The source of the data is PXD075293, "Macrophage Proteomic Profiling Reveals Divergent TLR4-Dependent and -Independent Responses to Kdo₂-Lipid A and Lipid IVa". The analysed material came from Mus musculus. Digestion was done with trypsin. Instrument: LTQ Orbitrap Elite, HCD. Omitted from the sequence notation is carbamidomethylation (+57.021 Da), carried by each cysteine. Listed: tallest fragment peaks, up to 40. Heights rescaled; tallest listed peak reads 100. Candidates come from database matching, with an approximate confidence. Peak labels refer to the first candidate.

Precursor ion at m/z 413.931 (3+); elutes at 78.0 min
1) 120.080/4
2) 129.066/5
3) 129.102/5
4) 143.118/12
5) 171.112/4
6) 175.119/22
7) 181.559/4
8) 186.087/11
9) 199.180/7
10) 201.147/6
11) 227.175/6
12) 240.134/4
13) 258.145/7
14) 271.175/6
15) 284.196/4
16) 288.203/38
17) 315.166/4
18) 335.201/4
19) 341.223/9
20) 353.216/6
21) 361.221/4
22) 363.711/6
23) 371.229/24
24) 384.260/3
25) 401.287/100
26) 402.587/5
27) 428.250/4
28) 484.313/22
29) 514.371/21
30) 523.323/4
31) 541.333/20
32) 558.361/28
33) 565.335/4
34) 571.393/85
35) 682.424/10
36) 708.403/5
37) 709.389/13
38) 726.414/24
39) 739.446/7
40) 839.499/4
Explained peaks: 175.119 (y1 +R), 288.203 (y2 +L), 401.287 (y3 +L), 201.147 (y3++), 514.371 (y4 +L), 571.393 (y5 +G), 258.145 (b2 +KE), 371.229 (b3 +L), 484.313 (b4 +L), 541.333 (b5 +G), 335.201 (b6++ +Q), 726.414 (b7 +G), 363.711 (b7++), 839.499 (b8 +L), 384.260 (y3-NH3), 682.424 (y6-NH3), 739.446 (y7-NH3), 240.134 (b2-H2O), 353.216 (b3-H2O), 523.323 (b5-H2O), 708.403 (b7-H2O), 709.389 (b7-NH3), 143.118 (int(LG-CO)), 171.112 (int(LG)), 186.087 (int(GQ)), 199.180 (int(LL-CO)), 227.175 (int(LL)), 284.196 (int(LLG))
Candidate: KELLGQGLLLR (0.99)
Formula: C56H102N16O15; Monoisotopic mass: 1238.7711 Da; Bond coverage: 9 of 10; Protein match: Eukaryotic translation initiation factor 3 subunit C (Eif3c, Q8R1B4); Position in protein: 641-651; Cleavage: one end was not made by the enzyme; Stretches of unproven order: K1-E2